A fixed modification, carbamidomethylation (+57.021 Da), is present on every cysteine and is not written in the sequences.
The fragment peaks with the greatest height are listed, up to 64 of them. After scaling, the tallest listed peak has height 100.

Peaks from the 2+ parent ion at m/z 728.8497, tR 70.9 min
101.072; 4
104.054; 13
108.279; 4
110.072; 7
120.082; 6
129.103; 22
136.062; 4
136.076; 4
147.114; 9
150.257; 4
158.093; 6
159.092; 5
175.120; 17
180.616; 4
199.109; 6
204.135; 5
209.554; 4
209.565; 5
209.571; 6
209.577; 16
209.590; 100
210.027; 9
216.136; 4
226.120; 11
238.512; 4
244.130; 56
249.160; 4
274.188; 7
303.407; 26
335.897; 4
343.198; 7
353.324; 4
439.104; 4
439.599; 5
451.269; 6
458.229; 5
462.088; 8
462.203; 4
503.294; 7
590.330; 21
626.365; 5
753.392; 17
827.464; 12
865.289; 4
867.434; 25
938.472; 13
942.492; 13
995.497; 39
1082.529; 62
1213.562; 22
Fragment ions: 101.07 (imm(Q)), 104.05 (imm(M)), 136.08 (imm(Y)), 158.09 (y1-NH3), 175.12 (y1), 216.14 (a3), 226.12 (b3-H2O), 244.13 (b3), 274.19 (y2), 462.20 (b5), 503.29 (y4), 590.33 (y5), 753.39 (y6), 867.43 (y7), 938.47 (y8), 995.50 (y9), 1082.53 (y10), 1213.56 (y11)
Potential peptides:
  SGVMSGANYSTQVR - 0.99
Intensity explained: 50% | Precursor neutral mass: 1455.685 Da | Specificity: one end was not made by the enzyme

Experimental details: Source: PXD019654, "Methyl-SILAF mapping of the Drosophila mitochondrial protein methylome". Derived from Drosophila melanogaster. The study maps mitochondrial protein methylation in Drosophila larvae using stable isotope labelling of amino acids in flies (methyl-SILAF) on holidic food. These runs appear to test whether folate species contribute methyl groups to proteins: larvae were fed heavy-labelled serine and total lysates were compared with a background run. Enzyme: trypsin. Ions fragmented via HCD.